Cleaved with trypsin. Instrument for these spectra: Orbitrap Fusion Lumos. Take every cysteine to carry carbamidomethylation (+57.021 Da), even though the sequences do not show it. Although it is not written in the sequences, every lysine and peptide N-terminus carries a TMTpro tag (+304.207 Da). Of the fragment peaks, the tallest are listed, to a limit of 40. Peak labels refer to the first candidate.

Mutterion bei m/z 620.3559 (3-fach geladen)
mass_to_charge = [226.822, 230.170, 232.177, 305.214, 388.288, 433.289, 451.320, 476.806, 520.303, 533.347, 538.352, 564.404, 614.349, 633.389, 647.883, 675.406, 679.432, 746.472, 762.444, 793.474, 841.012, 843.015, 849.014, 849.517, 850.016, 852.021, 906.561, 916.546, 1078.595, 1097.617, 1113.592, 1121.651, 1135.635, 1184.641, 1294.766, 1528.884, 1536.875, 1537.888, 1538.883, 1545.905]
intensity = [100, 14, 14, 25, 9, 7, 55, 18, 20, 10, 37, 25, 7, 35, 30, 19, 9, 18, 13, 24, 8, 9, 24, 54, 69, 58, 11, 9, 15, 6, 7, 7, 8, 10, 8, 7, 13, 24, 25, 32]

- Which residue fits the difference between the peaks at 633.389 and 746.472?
  A residue mass of 113.084, that of leucine or isoleucine (L/I), matches the observed gap of 113.083.

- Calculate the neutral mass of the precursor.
  First m/z − 1.00728, then × 3: 1858.046 Da.

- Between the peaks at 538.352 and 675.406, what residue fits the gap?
  Gap of 137.054 observed, consistent with residue mass 137.059 for histidine (H).

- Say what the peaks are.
  451.320	y1 +K
538.352	y2 +S
675.406	y3 +H
762.444	y4 +S
1113.592	y7 +TSY
520.303	b2 +SQ
633.389	b3 +L
746.472	b4 +I
1097.617	b7 +TSY
1184.641	b8 +S
916.546	b6-H2O
614.349	parent-H2O+++
305.214	cleaved tag

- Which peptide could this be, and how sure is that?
  SQLITSYSHSK
Est. probability: 0.99
Likely also present: KQSINDLK (3+, m/z 620.06): y2 564.404, y3 679.432, y4 793.474, y5 906.561, y7 1121.651, b6 1294.766